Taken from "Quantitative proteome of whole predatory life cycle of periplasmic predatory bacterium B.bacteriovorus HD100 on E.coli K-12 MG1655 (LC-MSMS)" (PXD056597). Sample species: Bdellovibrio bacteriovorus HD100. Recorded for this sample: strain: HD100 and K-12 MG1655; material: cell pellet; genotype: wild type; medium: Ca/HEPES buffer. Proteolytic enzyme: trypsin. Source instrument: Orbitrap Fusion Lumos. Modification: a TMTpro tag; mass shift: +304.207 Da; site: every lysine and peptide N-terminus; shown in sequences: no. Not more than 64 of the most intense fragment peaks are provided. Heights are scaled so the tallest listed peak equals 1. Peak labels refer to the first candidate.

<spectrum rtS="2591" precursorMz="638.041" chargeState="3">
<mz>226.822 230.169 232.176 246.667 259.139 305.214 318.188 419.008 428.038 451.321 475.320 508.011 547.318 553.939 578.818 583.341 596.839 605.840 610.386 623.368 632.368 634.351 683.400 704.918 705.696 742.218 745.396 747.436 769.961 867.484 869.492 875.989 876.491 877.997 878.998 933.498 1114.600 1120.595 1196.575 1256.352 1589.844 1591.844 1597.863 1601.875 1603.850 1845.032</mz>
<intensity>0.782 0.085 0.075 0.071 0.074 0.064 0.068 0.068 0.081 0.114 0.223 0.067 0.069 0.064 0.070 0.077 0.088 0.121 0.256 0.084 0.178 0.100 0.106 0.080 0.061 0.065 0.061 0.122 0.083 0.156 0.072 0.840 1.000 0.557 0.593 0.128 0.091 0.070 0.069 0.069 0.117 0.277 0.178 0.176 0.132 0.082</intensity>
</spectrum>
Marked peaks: 259.139 y2-NH3, 305.214 cleaved tag, 547.318 b2, 583.341 b5²⁺, 632.368 precursor-NH3³⁺, 634.351 y6, 683.400 b7²⁺, 747.436 y7, 869.492 b11²⁺, 876.491 y8, 933.498 y9
Candidate sequences:
#1 NQKGELSATVTR - 0.99
Calculated mass: 1911.1035 Da; Matched intensity: 25%; Order taken from the database: N1-Q2, A8-T11